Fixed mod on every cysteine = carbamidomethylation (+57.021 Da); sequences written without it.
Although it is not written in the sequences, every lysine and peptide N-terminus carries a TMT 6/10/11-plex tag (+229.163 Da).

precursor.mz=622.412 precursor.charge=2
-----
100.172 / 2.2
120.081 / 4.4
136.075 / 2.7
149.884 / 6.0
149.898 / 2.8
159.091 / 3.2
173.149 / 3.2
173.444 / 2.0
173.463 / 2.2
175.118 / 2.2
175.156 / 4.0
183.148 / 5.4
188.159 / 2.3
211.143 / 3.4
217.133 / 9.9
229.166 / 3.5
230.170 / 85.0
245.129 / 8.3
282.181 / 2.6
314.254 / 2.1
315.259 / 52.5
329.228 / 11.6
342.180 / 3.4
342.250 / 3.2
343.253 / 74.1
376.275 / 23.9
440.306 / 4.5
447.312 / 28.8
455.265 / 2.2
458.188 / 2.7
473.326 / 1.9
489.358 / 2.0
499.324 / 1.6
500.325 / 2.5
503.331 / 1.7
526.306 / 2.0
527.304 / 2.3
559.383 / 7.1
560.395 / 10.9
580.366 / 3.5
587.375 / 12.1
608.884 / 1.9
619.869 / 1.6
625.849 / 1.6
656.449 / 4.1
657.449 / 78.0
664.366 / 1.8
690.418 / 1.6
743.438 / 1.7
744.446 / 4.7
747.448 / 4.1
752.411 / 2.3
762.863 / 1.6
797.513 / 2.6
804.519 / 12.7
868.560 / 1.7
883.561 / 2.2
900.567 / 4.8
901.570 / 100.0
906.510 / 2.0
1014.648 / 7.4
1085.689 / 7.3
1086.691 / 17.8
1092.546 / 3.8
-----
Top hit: LPFPIAK, 90% / LPFPLAK, 10%
Leucine and isoleucine cannot be told apart here.
Calculated monoisotopic mass: 1242.8106 Da; Intensity explained: 80%; Stretches of unproven order: none
Fragment assignments under the best match: 120.081 (immonium F) | 183.148 (int. PI-28) | 211.143 (int. PI) | 217.133 (int. PF-28) | 230.170 (whole tag) | 245.129 (int. PF) | 282.181 (int. PIA) | 315.259 (a1) | 329.228 (y4^2) | 342.180 (int. PFP) | 343.253 (b1) | 376.275 (y1) | 440.306 (b2) | 447.312 (y2) | 455.265 (int. PFPI) | 559.383 (a3) | 560.395 (y3) | 587.375 (b3) | 657.449 (y4) | 797.513 (b5) | 804.519 (y5) | 901.570 (y6)

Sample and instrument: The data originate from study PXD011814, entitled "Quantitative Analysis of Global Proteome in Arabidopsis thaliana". Sample species: Arabidopsis thaliana. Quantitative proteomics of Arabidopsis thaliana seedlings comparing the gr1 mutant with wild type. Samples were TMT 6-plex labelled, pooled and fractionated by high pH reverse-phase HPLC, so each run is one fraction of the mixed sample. Conditions of this sample: material: seedling. The peptides come from proteins digested with trypsin. Instrument: Q Exactive (fragmentation by HCD).